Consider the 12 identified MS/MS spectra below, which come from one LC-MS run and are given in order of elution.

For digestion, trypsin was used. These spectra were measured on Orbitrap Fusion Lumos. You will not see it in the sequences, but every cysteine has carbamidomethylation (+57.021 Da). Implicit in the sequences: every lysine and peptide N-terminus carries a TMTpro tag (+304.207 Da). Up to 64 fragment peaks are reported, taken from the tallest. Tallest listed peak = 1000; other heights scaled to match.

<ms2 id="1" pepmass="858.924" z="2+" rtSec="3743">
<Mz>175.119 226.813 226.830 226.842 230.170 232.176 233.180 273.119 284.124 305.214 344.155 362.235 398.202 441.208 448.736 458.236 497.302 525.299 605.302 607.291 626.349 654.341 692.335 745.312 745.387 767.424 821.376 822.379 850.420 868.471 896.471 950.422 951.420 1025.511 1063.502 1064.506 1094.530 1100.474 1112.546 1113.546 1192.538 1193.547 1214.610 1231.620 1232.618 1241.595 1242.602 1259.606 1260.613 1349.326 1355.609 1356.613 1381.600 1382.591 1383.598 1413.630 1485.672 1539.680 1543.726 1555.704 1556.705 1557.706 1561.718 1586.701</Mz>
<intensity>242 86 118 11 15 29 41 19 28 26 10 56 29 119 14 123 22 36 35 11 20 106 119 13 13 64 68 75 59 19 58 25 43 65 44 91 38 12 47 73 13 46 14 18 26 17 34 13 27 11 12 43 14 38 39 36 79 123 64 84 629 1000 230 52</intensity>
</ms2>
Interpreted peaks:
175.119,y1+
458.236,y4+
605.302,y5+
692.335,y6+
821.376,y7+
950.422,y8+
1063.502,y9+
1192.538,y10+
1355.609,y11+
362.235,b1+
525.299,b2+
654.341,b3+
767.424,b4+
896.471,b5+
1025.511,b6+
1112.546,b7+
1259.606,b8+
273.119,y2-NH3+
344.155,y3-NH3+
441.208,y4-NH3+
1094.530,b7-H2O+
1241.595,b8-H2O+
497.302,a2+
626.349,a3+
868.471,a5+
1231.620,a8+
284.124,internal-PAD
305.214,cleaved tag
1232.618,a8+ isotope
First choice: GYELEESFPADR
Certainty: 99%
Alternatives: none
Modified residues: only the fixed ones; Theoretical neutral mass: 1715.8327 Da; Share of listed intensity explained: 31%; Stretches of unproven order: P9-D11

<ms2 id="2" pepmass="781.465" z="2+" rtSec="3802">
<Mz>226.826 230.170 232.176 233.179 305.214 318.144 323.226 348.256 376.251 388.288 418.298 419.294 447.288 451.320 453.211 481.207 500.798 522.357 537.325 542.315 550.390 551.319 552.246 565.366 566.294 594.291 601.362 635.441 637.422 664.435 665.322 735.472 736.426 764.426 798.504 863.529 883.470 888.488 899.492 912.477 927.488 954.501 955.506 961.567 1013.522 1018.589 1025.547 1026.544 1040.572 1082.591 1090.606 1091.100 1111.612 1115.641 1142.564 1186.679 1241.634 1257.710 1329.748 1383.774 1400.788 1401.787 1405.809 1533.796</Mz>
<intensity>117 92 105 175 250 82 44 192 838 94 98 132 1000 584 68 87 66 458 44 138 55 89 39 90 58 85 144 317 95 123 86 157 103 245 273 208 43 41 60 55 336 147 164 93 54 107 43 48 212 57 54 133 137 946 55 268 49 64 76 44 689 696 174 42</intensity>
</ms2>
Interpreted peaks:
451.320,y1+
522.357,y2+
635.441,y3+
798.504,y4+
961.567,y5+
1018.589,y6+
1115.641,y7+
1186.679,y8+
376.251,b1+
447.288,b2+
601.362,b4+
764.426,b5+
927.488,b6+
1040.572,b7+
1111.612,b8+
348.256,a1+
419.294,a2+
736.426,a5+
899.492,a6+
318.144,internal-PGY
481.207,internal-PGYY
594.291,internal-PGYYL
305.214,cleaved tag
First choice: AAPGYYLAK
Certainty: 99%
Alternatives: none
Modified residues: only the fixed ones; Theoretical neutral mass: 1560.9161 Da; Share of listed intensity explained: 59%; Stretches of unproven order: none
Looks chimeric with: IFVAQHTVETCDSVK, charge 3, m/z 781.43; its peaks: y2+ 550.390, b2+ 565.366, y3+ 637.422, b3+ 664.435, b4+ 735.472, b5+ 863.529, y5+ 912.477, y6+ 1013.522, y7+ 1142.564, y8+ 1241.634, b9+ 1329.748

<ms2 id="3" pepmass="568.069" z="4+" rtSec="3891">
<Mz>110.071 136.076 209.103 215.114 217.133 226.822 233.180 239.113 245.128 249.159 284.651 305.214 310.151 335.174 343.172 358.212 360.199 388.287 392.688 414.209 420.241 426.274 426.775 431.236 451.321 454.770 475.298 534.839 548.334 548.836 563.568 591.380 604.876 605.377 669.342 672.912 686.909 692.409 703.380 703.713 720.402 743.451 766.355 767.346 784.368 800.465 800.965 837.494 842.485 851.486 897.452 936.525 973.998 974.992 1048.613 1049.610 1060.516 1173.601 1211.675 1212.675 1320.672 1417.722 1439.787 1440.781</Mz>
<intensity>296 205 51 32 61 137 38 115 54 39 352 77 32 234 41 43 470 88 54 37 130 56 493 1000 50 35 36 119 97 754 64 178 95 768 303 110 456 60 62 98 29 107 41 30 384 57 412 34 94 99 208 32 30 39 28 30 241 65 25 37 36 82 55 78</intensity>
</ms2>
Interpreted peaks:
360.199,y4+
431.236,y5+
284.651,y6++
669.342,y7+
335.174,y7++
784.368,y8+
392.688,y8++
897.452,y9+
1060.516,y10+
1173.601,y11+
1320.672,y12+
1417.722,y13+
420.241,b1+
426.775,b2++
475.298,b3++
548.836,b4++
605.377,b5++
686.909,b6++
743.451,b7++
800.965,b8++
851.486,b9++
215.114,y2-NH3+
343.172,y4-NH3+
414.209,y5-NH3+
766.355,y8-H2O+
767.346,y8-NH3+
842.485,b9-H2O++
563.568,precursor-H2O++++
209.103,internal-HA
217.133,internal-PF-CO
239.113,internal-TH
245.128,internal-PF
310.151,internal-THA
358.212,internal-PFL
110.071,imm H
136.076,imm Y
305.214,cleaved tag
First choice: DKPFLYLDTHAGAGR
Certainty: 99%
Alternatives: none
Modified residues: only the fixed ones; Theoretical neutral mass: 2268.2512 Da; Share of listed intensity explained: 82%; Stretches of unproven order: G12-R15

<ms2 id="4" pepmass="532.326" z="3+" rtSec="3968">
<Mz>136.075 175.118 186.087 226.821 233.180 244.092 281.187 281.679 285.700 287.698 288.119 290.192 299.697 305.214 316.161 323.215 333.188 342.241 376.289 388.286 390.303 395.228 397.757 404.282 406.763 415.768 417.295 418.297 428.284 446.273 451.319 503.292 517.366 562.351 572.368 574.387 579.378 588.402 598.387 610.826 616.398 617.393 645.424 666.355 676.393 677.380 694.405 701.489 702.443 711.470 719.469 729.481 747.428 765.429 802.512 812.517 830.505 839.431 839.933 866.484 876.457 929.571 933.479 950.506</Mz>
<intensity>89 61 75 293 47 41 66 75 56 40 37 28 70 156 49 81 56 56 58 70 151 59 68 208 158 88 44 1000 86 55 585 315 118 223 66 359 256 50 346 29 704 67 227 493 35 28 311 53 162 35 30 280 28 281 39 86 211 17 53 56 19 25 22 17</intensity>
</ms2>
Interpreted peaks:
451.319,y1+
579.378,y2+
290.192,y2++
694.405,y3+
866.484,y5+
418.297,b1+
616.398,b3+
729.481,b4+
562.351,y2-NH3+
281.679,y2-NH3++
676.393,y3-H2O+
677.380,y3-NH3+
747.428,y4-H2O+
598.387,b3-H2O+
711.470,b4-H2O+
812.517,b5-H2O+
390.303,a1+
588.402,a3+
701.489,a4+
244.092,internal-DQ
288.119,internal-TAD
305.214,cleaved tag
First choice: LPTLTADQK
Certainty: 99%
Alternatives: none
Modified residues: only the fixed ones; Theoretical neutral mass: 1593.9587 Da; Share of listed intensity explained: 50%; Stretches of unproven order: P2-T3, T5-A6
Looks chimeric with: VIGAGQVYGLSAR, charge 3, m/z 532.31; its peaks: y1+ 175.118, y3+ 333.188, y4+ 446.273, y5+ 503.292, b2+ 517.366, b3+ 574.387, b4+ 645.424, y6+ 666.355, b5+ 702.443, y7+ 765.429, b6+ 830.505, b7+ 929.571, y9+ 950.506

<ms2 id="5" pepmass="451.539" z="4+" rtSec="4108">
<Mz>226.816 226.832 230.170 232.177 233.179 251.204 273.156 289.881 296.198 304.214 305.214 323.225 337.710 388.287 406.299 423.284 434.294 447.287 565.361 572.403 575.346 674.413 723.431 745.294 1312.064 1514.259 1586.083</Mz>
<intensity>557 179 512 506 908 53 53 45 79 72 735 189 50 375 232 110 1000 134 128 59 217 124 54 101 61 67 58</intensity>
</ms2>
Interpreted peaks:
565.361,y2+
447.287,b2+
575.346,b3+
674.413,b4+
434.294,y1-NH3+
296.198,internal-VPV
305.214,cleaved tag
First choice: AAQVPVVVAVNK
Certainty: 90%
Alternatives: none
Modified residues: only the fixed ones; Theoretical neutral mass: 1802.1275 Da; Share of listed intensity explained: 36%; Stretches of unproven order: A1-A2, P5-V10, N11-K12

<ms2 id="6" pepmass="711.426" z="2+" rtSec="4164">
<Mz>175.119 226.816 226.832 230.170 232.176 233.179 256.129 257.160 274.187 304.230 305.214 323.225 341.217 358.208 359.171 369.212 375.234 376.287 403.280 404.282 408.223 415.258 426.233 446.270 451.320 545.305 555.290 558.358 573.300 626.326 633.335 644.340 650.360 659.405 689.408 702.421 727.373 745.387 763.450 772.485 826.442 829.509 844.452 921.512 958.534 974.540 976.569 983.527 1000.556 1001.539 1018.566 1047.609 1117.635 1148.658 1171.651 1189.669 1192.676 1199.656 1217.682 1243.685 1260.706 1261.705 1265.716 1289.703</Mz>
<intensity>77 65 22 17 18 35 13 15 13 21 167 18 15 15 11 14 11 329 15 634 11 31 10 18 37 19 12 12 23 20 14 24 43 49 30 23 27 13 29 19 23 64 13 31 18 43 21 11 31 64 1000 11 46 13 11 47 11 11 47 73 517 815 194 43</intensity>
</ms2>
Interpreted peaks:
175.119,y1+
274.187,y2+
375.234,y3+
446.270,y4+
650.360,y6+
763.450,y7+
921.512,y9+
1018.566,y10+
404.282,b1+
558.358,b3+
659.405,b4+
772.485,b5+
829.509,b6+
976.569,b7+
1047.609,b8+
1148.658,b9+
257.160,y2-NH3+
358.208,y3-NH3+
633.335,y6-NH3+
1000.556,y10-H2O+
1001.539,y10-NH3+
376.287,a1+
702.421,precursor-H2O++
256.129,internal-PGT
369.212,internal-PGTI
426.233,internal-PGTIG
573.300,internal-PGTIGF
305.214,cleaved tag
First choice: VPGTIGFATVR
Certainty: 99%
Alternatives: none
Modified residues: only the fixed ones; Theoretical neutral mass: 1420.8363 Da; Share of listed intensity explained: 54%; Stretches of unproven order: none

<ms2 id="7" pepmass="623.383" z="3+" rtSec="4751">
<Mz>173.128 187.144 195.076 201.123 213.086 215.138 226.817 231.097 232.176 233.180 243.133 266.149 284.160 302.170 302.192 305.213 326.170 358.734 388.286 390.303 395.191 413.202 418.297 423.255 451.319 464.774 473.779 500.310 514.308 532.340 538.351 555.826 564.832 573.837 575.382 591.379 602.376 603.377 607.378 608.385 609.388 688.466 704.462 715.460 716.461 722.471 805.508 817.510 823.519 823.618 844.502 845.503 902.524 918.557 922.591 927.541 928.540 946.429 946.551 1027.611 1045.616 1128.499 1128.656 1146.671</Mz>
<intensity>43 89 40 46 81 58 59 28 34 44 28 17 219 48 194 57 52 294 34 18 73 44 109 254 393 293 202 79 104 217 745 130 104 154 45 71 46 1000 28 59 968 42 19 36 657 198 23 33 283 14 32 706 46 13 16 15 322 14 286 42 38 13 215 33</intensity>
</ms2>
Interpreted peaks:
451.319,y1+
538.351,y2+
609.388,y3+
722.471,y4+
823.519,y5+
922.591,y6+
418.297,b1+
532.340,b2+
603.377,b3+
716.461,b4+
845.503,b5+
946.551,b6+
1045.616,b7+
1146.671,b8+
591.379,y3-H2O+
704.462,y4-H2O+
805.508,y5-H2O+
928.540,b6-H2O+
1027.611,b7-H2O+
1128.656,b8-H2O+
390.303,a1+
575.382,a3+
688.466,a4+
817.510,a5+
918.557,a6+
173.128,internal-TV-CO
187.144,internal-TI-CO
201.123,internal-TV
213.086,internal-ET-H2O
215.138,internal-TI
231.097,internal-ET
243.133,internal-LE
284.160,internal-TVT-H2O
302.170,internal-TVT
305.213,cleaved tag
First choice: INALETVTIASK
Certainty: 99%
Alternatives: none
Modified residues: only the fixed ones; Theoretical neutral mass: 1867.1276 Da; Share of listed intensity explained: 74%; Stretches of unproven order: none

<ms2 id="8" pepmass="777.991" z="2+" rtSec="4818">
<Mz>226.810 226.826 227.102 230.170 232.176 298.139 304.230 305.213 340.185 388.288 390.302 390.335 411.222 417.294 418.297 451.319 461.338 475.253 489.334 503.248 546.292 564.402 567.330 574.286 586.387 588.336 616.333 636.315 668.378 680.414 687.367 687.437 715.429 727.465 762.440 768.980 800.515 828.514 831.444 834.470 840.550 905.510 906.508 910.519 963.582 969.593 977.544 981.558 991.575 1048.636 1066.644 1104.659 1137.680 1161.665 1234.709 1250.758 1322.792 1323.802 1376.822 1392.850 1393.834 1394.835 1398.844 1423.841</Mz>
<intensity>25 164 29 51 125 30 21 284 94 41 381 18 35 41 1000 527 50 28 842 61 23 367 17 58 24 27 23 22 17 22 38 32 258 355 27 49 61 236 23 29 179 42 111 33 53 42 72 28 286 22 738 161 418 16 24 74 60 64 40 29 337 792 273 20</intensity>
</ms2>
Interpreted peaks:
451.319,y1+
564.402,y2+
727.465,y3+
840.550,y4+
969.593,y5+
1066.644,y6+
1137.680,y7+
418.297,b1+
489.334,b2+
586.387,b3+
715.429,b4+
828.514,b5+
991.575,b6+
1104.659,b7+
1048.636,y6-H2O+
390.302,a1+
461.338,a2+
687.437,a4+
800.515,a5+
963.582,a6+
768.980,precursor-H2O++
227.102,internal-PE
298.139,internal-APE
340.185,internal-PEL
411.222,internal-APEL
503.248,internal-PELY
616.333,internal-PELYL
305.213,cleaved tag
First choice: IAPELYLK
Certainty: 99%
Alternatives: none
Modified residues: only the fixed ones; Theoretical neutral mass: 1553.9678 Da; Share of listed intensity explained: 70%; Stretches of unproven order: none

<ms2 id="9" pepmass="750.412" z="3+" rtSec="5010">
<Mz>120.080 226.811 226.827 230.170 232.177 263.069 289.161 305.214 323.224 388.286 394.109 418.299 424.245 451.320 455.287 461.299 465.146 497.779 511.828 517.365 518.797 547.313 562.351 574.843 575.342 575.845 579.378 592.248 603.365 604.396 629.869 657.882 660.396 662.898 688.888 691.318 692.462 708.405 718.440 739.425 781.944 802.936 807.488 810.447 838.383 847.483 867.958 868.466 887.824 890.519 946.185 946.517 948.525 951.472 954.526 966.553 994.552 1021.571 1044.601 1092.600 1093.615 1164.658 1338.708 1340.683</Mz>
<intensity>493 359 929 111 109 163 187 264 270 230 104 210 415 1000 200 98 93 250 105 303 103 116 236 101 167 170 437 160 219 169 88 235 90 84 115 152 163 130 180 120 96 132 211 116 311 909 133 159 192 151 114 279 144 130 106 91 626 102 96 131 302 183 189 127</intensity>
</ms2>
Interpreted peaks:
451.320,y1+
579.378,y2+
692.462,y3+
807.488,y4+
954.526,y5+
418.299,b1+
517.365,b2+
604.396,b3+
718.440,b4+
847.483,b5+
994.552,b6+
1093.615,b7+
1164.658,b8+
562.351,y2-NH3+
1021.571,y6-CH4SO+
1092.600,y7-CH4SO+
966.553,a6+
394.109,internal-MM[Oxidation]D
465.146,internal-AMM[Oxidation]D
120.080,imm F
305.214,cleaved tag
First choice: LVSNEFVAMM[Oxidation]DLQK
Certainty: 95%
Alternatives: none
Modified residues: oxidation on M10; Theoretical neutral mass: 2248.2093 Da; Share of listed intensity explained: 45%; Stretches of unproven order: none

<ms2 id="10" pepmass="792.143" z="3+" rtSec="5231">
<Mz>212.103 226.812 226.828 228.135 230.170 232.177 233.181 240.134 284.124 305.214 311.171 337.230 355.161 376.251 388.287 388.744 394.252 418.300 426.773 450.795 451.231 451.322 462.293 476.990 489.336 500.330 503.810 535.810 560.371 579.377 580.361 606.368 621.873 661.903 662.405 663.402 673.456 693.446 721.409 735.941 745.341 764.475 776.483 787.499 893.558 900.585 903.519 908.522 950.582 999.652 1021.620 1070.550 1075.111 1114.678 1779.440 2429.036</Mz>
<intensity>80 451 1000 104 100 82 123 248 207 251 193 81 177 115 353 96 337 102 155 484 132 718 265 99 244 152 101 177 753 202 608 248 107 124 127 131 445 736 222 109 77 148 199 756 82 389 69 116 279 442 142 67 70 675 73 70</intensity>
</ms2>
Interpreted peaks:
451.322,y1+
580.361,y2+
693.446,y3+
893.558,y5+
950.582,y6+
1021.620,y7+
376.251,b1+
489.336,b2+
560.371,b3+
673.456,b4+
787.499,b5+
900.585,b6+
999.652,b7+
1114.678,b8+
621.873,y10-H2O++
228.135,internal-IN
240.134,internal-PAA
284.124,internal-DPA
311.171,internal-PAAA
355.161,internal-DPAA
305.214,cleaved tag
First choice: ALAINLVDPAAAGTVIEK
Certainty: 99%
Alternatives: none
Modified residues: only the fixed ones; Theoretical neutral mass: 2373.4128 Da; Share of listed intensity explained: 54%; Stretches of unproven order: P9-A11, T14-V15

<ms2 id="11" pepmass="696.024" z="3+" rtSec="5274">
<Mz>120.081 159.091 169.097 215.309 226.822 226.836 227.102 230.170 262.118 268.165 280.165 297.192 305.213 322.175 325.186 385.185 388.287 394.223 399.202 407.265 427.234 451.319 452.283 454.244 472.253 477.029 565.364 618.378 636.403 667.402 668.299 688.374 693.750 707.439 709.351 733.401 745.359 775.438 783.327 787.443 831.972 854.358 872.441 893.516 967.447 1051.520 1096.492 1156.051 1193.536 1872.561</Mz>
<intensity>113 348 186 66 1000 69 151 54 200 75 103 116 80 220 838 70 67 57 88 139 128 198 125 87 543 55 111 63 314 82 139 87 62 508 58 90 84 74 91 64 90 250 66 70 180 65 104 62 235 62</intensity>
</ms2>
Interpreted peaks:
668.299,y5+
783.327,y6+
854.358,y7+
967.447,y8+
1096.492,y9+
1193.536,y10+
452.283,b1+
565.364,b2+
636.403,b3+
707.439,b4+
893.516,b5+
120.081,imm F
159.091,imm W
305.213,cleaved tag
First choice: FLAAWPEIADNYSER
Certainty: 99%
Alternatives: none
Modified residues: only the fixed ones; Theoretical neutral mass: 2085.0492 Da; Share of listed intensity explained: 33%; Stretches of unproven order: N11-R15

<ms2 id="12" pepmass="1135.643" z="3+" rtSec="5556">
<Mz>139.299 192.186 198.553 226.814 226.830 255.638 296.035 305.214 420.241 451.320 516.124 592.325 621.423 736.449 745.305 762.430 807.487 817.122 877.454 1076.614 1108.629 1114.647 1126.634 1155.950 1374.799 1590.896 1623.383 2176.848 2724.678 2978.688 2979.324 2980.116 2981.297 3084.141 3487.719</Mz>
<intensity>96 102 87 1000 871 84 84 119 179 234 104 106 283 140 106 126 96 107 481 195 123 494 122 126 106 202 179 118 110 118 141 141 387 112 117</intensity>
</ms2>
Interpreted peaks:
451.320,y1+
621.423,y3+
736.449,y4+
807.487,y5+
420.241,b1+
592.325,b3+
762.430,b5+
877.454,b6+
1076.614,b15++
1114.647,y15-NH3++
305.214,cleaved tag
First choice: DATGIDPVSLIAFDKVVM[Oxidation]TADAVK
Certainty: 90%
Alternatives: none
Modified residues: oxidation on M18; Theoretical neutral mass: 3403.9094 Da; Share of listed intensity explained: 34%; Stretches of unproven order: A2-T3, G4-I5, P7-K15, V16-T19, A22-V23